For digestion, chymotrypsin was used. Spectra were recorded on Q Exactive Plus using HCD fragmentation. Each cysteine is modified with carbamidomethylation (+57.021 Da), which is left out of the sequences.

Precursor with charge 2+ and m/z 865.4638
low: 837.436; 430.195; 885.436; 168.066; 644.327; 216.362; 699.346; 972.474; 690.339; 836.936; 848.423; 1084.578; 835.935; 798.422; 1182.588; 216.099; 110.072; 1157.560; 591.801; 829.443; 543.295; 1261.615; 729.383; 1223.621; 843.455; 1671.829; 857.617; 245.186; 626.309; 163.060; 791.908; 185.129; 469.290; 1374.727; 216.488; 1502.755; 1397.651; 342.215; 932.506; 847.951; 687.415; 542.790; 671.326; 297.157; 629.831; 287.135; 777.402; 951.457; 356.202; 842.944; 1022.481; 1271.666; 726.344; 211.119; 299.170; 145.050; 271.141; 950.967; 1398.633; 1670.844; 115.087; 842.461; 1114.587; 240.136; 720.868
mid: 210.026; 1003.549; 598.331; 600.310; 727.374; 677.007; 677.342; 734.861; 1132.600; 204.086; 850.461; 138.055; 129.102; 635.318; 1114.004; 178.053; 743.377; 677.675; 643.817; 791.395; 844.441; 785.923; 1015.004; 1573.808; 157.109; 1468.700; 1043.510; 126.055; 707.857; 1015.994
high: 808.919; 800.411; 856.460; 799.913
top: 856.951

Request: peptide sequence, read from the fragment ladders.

The precursor ion (m/z 865.4638, charge 2+) has a neutral mass of 1728.913 Da.

Start at 19.018 (water plus a proton) and follow the y series from the C-terminus:
y2 245.186: +226.168 = maybe L/I + L/I
y? 687.415: +442.229 = a gap, not read here
y? 932.506: +245.091 = possibly M + N (order not shown)
y? 1003.549: +71.043 = A
y? 1132.600: +129.051 = E
y? 1374.727: +242.127 = possibly E + L/I, or K + N (order not shown)
y? 1573.808: +199.081 = possibly A + Q (order not shown)
Between the last y ion and the whole peptide (MH+): 156.11 = R

b series, N-terminal residue first, counted from a proton (1.007):
b? 356.202: +355.195 = a gap, not read here
b? 469.290: +113.088 = L/I
b? 598.331: +129.041 = E
b? 727.374: +129.043 = E
b? 798.422: +71.048 = A
b? 885.436: +87.014 = S
b? 972.474: +87.038 = S
b? 1043.510: +71.036 = A

These steps get as far as R[gap 199.081]LEEASSA[gap 442.229][gap 226.168], leaving the gaps open. Read L as L or I.

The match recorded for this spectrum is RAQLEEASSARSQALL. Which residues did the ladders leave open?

The gap of 199.081 is AQ, calculated 199.096.
The gap of 442.229 is RSQA, calculated 442.229.
The gap of 226.168 is LL, calculated 226.168.
The whole peptide comes to 1728.912 Da, against 1728.913 measured.

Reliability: almost certain, 99%
Assignments: 185.129 int. AL, 211.119 b2-NH3, 216.099 int. SQ, 245.186 y2, 287.135 int. SQA, 356.202 b3, 469.290 b4, 591.801 b11-NH3²⁺, 598.331 b5, 600.310 b11²⁺, 635.318 b12-NH3²⁺, 643.817 b12²⁺, 687.415 y6, 699.346 b13-NH3²⁺, 707.857 b13²⁺, 727.374 b6, 734.861 b14-NH3²⁺, 743.377 b14²⁺, 791.395 b15-NH3²⁺, 798.422 b7, 799.913 b15²⁺, 800.411 b15²⁺ M+1, 856.460 precursor-H2O²⁺, 856.951 precursor-NH3²⁺, 885.436 b8, 932.506 y9, 972.474 b9, 1003.549 y10, 1043.510 b10, 1114.587 y11-H2O, 1132.600 y11, 1182.588 b11-NH3, 1261.615 y12, 1374.727 y13, 1397.651 b13-NH3, 1468.700 b14-NH3, 1502.755 y14, 1573.808 y15